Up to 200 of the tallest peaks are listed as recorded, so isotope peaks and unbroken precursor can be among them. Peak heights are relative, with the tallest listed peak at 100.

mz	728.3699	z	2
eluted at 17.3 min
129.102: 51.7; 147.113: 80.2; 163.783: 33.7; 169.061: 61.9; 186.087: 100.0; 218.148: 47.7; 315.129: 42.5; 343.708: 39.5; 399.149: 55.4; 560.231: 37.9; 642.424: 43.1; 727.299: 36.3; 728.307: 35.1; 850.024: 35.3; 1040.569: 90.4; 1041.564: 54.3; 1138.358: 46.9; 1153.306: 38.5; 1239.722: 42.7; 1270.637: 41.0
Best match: GQETPGEDPLVVSK - 90%
PTMs: none
Error: -0.0 ppm
Explained intensity: 61%
Backbone bonds with an ion: 5 of 13
Precursor neutral mass: 1454.725 Da
Order not fixed by the main ion series: G1-Q2, P5-D8, P9-S13
Peak assignments:
129.102,y1-H2O
147.113,y1
169.061,b2-NH3
186.087,b2
315.129,b3
399.149,b4-NH3
642.424,y6
1040.569,y10
1041.564,y10 M+1
1270.637,y12

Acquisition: Experimental condition: organism: Arabidopsis thaliana; strain: Columbia; material: native 2D gel piece of submerged culture medium; genotype: wild type; medium: B5 liquid medium with 1% sucrose; extract: in-gel Lys-C/trypsin digest. The sample was digested using trypsin. The measurements used Q Exactive as the mass spectrometer and HCD for fragmentation.